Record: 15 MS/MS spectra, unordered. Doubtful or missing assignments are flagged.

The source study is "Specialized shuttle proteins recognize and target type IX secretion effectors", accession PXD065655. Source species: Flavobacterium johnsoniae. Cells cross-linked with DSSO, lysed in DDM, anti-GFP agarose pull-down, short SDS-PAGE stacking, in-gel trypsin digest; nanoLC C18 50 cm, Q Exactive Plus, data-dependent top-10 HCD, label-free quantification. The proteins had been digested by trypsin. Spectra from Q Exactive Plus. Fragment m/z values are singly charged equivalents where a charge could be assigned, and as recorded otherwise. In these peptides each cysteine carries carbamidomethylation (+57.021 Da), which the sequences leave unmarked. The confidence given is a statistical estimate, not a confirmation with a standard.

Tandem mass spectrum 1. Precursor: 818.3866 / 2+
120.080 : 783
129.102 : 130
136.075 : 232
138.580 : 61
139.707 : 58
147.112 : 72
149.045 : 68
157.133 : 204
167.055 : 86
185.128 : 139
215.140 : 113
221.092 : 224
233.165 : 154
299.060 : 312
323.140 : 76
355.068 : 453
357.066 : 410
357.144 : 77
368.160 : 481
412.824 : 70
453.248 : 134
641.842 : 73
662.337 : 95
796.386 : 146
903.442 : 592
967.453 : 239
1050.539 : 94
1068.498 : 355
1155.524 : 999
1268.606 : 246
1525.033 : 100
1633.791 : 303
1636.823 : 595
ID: YGFISTGNFNESTAK [confident]
Modifications: none
Calculated monoisotopic mass: 1634.7577 Da
Peak annotations: 120.080 = immonium F, 129.102 = y1-H2O, 136.075 = immonium Y, 147.112 = y1, 221.092 = b2, 368.160 = b3, 796.386 = y7, 967.453 = y9, 1068.498 = y10, 1155.524 = y11, 1268.606 = y12

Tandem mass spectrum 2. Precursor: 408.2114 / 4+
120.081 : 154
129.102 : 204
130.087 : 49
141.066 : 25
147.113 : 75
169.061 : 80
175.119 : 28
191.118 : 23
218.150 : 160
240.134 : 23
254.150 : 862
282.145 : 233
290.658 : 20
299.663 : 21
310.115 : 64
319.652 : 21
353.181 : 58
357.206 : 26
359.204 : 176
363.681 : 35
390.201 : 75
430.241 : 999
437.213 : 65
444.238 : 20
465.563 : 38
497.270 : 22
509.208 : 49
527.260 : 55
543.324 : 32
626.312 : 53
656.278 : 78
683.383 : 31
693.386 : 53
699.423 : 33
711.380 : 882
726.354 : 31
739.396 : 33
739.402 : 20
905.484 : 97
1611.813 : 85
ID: EKKEEIFAQHGDAK [probable]
Modifications: none
Calculated monoisotopic mass: 1628.8158 Da
Peak annotations: 120.081 = immonium F, 129.102 = y1-H2O, 130.087 = y1-NH3, 147.113 = y1, 218.150 = y2, 240.134 = b2-H2O, 319.652 = y6-NH3(2+), 363.681 = y7(2+), 390.201 = y4, 437.213 = y8(2+), 497.270 = b4-H2O, 527.260 = y5, 626.312 = b5-H2O, 726.354 = y7, 739.396 = b6-H2O

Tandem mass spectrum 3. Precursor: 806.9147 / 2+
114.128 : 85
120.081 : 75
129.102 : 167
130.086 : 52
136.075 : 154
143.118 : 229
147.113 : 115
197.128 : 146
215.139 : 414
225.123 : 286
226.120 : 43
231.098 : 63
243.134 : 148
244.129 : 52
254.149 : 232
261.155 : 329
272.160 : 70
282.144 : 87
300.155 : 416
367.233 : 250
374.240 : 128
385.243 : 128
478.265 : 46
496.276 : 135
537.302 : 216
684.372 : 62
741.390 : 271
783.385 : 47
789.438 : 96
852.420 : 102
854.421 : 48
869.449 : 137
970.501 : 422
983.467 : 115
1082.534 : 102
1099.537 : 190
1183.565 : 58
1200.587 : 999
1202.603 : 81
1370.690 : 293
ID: ELGITETQGFYINK [confident]
Modifications: none
Calculated monoisotopic mass: 1611.8144 Da
Peak annotations: 120.081 = immonium F, 129.102 = y1-H2O, 130.086 = y1-NH3, 136.075 = immonium Y, 147.113 = y1, 215.139 = a2, 225.123 = b2-H2O, 231.098 = internal TE, 243.134 = b2, 244.129 = y2-NH3, 261.155 = y2, 272.160 = a3, 282.144 = b3-H2O, 300.155 = b3, 374.240 = y3, 385.243 = internal LGIT, 496.276 = b5-H2O, 537.302 = y4, 684.372 = y5, 741.390 = y6, 852.420 = y7-NH3, 854.421 = b8-H2O, 869.449 = y7, 970.501 = y8, 1099.537 = y9, 1183.565 = y10-NH3, 1200.587 = y10, 1370.690 = y12

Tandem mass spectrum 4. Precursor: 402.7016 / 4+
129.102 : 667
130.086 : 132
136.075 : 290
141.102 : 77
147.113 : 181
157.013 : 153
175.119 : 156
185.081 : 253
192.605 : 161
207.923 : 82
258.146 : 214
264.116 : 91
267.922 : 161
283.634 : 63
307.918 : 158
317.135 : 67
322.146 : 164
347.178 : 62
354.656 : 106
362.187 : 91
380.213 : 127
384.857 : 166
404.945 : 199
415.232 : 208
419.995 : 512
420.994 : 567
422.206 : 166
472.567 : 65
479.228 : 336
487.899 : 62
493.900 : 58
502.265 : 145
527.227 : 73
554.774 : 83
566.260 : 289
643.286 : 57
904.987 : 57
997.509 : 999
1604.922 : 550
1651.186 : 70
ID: KYHDQKELSGM(+15.99)QK [probable]
Modifications: oxidation on M11
Calculated monoisotopic mass: 1606.7773 Da
Peak annotations: 129.102 = y1-H2O, 130.086 = y1-NH3, 136.075 = immonium Y, 147.113 = y1, 258.146 = y2-NH3, 264.116 = b4-NH3(2+), 283.634 = y5(2+), 415.232 = y4-CH4SO, 422.206 = y3, 479.228 = y4, 487.899 = b12(3+), 493.900 = y12(3+), 502.265 = y5-CH4SO, 527.227 = b4-NH3, 566.260 = y5

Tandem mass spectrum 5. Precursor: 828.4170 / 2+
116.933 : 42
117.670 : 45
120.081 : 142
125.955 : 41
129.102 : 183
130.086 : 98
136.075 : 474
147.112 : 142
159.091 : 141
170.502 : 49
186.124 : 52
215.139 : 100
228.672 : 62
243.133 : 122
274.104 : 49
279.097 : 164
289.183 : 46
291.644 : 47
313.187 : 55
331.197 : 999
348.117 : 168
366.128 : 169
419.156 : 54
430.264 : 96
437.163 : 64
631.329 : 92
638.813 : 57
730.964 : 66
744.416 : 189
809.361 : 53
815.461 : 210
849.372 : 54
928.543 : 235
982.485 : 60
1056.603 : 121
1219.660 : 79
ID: YDSAYQLAINSVPSK [confident]
Modifications: none
Calculated monoisotopic mass: 1654.8203 Da
Peak annotations: 129.102 = y1-H2O, 130.086 = y1-NH3, 136.075 = immonium Y, 147.112 = y1, 274.104 = internal DSA, 279.097 = b2, 313.187 = y3-H2O, 331.197 = y3, 348.117 = b3-H2O, 366.128 = b3, 419.156 = b4-H2O, 430.264 = y4, 437.163 = b4, 744.416 = y7, 815.461 = y8, 928.543 = y9, 1056.603 = y10, 1219.660 = y11

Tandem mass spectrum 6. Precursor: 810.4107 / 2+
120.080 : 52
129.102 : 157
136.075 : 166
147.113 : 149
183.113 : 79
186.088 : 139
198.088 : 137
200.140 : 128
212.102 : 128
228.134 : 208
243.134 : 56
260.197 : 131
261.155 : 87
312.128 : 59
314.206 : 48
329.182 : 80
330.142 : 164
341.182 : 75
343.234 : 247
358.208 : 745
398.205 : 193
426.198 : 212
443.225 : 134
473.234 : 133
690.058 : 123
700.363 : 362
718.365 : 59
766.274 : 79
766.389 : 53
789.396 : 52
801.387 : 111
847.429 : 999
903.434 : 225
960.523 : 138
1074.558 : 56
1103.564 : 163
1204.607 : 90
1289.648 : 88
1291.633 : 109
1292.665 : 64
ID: LNTSTSINADIDDLK [confident]
Modifications: none
Calculated monoisotopic mass: 1618.8050 Da
Peak annotations: 129.102 = y1-H2O, 147.113 = y1, 200.140 = a2, 228.134 = b2, 260.197 = y2, 329.182 = b3, 398.205 = b4-H2O, 443.225 = y8-H2O(2+), 700.363 = b7-NH3, 718.365 = y6, 789.396 = y7, 903.434 = y8, 1103.564 = y10, 1204.607 = y11, 1291.633 = y12

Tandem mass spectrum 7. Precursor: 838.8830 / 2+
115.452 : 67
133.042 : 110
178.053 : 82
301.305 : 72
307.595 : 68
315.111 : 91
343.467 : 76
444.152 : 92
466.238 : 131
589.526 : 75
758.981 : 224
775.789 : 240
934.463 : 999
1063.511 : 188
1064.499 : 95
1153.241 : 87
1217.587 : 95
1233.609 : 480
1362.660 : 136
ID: GPCEGLEPLEEYQR [probable]
Modifications: only the fixed ones
Calculated monoisotopic mass: 1675.7512 Da
Peak annotations: 133.042 = immonium C(cam), 315.111 = b3, 444.152 = b4, 466.238 = y3, 934.463 = y7, 1063.511 = y8, 1233.609 = y10, 1362.660 = y11

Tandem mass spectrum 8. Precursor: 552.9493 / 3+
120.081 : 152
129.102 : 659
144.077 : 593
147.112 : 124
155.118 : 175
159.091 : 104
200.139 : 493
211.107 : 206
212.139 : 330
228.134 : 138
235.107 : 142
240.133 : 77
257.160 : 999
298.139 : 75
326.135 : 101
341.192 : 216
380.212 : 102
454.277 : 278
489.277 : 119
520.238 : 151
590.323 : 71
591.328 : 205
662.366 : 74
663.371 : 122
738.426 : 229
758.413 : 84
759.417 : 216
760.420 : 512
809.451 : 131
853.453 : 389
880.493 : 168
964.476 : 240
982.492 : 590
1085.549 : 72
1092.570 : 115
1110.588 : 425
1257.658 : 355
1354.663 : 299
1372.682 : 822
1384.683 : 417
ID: VETLSYESKTVGSTR [possible]
Peak annotations: 211.107 = b2-H2O

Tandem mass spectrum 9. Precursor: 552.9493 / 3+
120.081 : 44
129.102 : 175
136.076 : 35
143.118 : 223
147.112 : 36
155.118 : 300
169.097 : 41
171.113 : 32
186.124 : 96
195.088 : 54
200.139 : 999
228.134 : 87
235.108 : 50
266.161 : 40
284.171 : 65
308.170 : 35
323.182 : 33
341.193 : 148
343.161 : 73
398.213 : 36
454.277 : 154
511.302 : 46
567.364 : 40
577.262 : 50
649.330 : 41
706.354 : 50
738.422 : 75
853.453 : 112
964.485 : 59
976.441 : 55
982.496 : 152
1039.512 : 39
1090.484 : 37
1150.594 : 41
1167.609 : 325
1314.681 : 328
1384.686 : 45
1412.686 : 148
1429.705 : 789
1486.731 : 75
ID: GIGDETQEVILPNGSK [likely]
Peak annotations: 129.102 = y1-H2O, 143.118 = a2, 147.112 = y1, 171.113 = b2, 200.139 = a3, 228.134 = b3, 343.161 = b4, 649.330 = y12-NH3(2+), 706.354 = y13-H2O(2+), 1314.681 = y12, 1412.686 = y13-NH3, 1429.705 = y13, 1486.731 = y14

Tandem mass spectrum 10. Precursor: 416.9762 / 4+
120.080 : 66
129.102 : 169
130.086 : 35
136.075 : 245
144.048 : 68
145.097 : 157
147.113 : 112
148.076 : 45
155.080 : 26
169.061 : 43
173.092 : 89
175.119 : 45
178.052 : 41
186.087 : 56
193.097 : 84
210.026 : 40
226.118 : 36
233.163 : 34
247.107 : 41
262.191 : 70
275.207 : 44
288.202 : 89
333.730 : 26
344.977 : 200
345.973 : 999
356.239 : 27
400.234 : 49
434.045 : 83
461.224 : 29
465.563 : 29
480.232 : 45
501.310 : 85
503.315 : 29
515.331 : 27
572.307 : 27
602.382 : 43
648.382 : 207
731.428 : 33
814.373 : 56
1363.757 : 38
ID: TAEYNNKIEVLDKK [confident]
Modifications: none
Calculated monoisotopic mass: 1663.8781 Da
Peak annotations: 129.102 = y1-H2O, 130.086 = y1-NH3, 136.075 = immonium Y, 145.097 = a2, 147.113 = y1, 155.080 = b2-H2O, 173.092 = b2, 275.207 = y2, 503.315 = y4, 602.382 = y5, 731.428 = y6, 1363.757 = y11

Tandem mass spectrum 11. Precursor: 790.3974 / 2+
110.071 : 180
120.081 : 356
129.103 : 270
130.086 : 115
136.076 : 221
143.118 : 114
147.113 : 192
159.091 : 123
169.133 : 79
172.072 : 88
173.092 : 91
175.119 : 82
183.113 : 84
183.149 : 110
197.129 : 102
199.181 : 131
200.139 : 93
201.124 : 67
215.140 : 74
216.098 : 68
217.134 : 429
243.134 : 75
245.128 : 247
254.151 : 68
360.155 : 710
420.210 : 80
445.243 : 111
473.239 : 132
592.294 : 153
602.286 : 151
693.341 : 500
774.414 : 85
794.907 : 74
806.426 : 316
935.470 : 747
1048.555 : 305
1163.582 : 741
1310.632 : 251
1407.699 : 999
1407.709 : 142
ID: ATPFDIEITTASGEK [confident]
Modifications: none
Calculated monoisotopic mass: 1578.7777 Da
Peak annotations: 120.081 = immonium F, 129.103 = y1-H2O, 130.086 = y1-NH3, 147.113 = y1, 173.092 = b2, 197.129 = internal IT-H2O, 215.140 = internal IT, 216.098 = internal ASG, 217.134 = internal PF-CO, 243.134 = internal IE, 245.128 = internal PF, 360.155 = internal PFD, 420.210 = y4, 473.239 = y5-H2O, 592.294 = y6, 602.286 = internal PFDIE, 693.341 = y7, 806.426 = y8, 935.470 = y9, 1048.555 = y10, 1163.582 = y11, 1407.699 = y13

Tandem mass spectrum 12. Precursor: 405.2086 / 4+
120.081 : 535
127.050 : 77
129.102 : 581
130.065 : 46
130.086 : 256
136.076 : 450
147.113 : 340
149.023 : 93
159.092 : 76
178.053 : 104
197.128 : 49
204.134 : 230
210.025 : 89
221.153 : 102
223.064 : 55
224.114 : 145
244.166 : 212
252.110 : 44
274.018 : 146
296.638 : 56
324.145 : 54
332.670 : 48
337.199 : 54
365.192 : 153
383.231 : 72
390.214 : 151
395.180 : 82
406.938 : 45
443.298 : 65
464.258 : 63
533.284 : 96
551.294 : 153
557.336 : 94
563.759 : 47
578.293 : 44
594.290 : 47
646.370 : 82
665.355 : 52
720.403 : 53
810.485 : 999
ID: GNNHLTFNYNAKPK [probable]
Modifications: none
Calculated monoisotopic mass: 1616.8059 Da
Peak annotations: 120.081 = immonium F, 129.102 = y1-H2O, 130.086 = y1-NH3, 136.076 = immonium Y, 147.113 = y1, 244.166 = y2, 365.192 = internal NHL, 443.298 = y4, 557.336 = y5, 720.403 = y6

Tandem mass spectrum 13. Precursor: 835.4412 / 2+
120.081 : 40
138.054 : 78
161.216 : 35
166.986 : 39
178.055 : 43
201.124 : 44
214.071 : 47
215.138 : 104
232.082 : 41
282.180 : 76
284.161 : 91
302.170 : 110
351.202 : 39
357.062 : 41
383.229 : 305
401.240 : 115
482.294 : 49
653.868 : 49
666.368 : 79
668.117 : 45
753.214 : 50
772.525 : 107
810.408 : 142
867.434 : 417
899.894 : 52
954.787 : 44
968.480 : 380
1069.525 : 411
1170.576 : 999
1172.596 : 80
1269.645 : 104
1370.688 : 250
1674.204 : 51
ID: VSITVTTTGGSGALSYR [confident]
Modifications: none
Calculated monoisotopic mass: 1668.8683 Da
Peak annotations: 201.124 = internal SI, 215.138 = internal IT, 282.180 = b3-H2O, 284.161 = internal SIT-H2O, 302.170 = internal SIT, 383.229 = b4-H2O, 401.240 = b4, 482.294 = b5-H2O, 810.408 = y8, 867.434 = y9, 968.480 = y10, 1069.525 = y11, 1170.576 = y12, 1269.645 = y13, 1370.688 = y14

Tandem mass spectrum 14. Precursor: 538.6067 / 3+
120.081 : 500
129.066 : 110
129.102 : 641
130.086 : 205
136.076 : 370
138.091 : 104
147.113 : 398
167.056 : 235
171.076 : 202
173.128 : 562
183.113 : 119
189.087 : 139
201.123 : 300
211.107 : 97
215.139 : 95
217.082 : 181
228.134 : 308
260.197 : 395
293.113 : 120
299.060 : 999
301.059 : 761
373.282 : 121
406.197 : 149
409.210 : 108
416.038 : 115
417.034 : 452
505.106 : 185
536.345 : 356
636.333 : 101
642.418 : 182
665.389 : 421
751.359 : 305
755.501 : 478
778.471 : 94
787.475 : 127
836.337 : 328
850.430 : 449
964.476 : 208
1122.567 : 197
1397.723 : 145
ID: TDFKDDNIEYILK [confident]
Modifications: none
Calculated monoisotopic mass: 1612.7985 Da
Peak annotations: 120.081 = immonium F, 129.102 = y1-H2O, 130.086 = y1-NH3, 136.076 = immonium Y, 147.113 = y1, 189.087 = a2, 217.082 = b2, 260.197 = y2, 373.282 = y3, 406.197 = internal IEY, 536.345 = y4, 665.389 = y5, 778.471 = y6, 836.337 = b7, 1122.567 = y9, 1397.723 = y11

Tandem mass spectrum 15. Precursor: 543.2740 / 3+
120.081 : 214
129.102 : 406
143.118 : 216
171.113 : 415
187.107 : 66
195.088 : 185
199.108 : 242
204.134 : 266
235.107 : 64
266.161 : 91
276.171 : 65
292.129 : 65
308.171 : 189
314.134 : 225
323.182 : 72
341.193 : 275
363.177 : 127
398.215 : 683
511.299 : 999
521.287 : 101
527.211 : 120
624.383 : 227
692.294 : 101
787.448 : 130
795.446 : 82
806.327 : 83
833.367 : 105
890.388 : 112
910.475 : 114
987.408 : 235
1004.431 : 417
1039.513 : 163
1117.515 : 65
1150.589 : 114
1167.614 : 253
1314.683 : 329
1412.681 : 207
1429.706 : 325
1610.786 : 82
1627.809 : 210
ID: GEKWKTEEENHIK [possible]
Peak annotations: 129.102 = y1-H2O, 511.299 = y4, 1117.515 = b9, 1627.809 = parent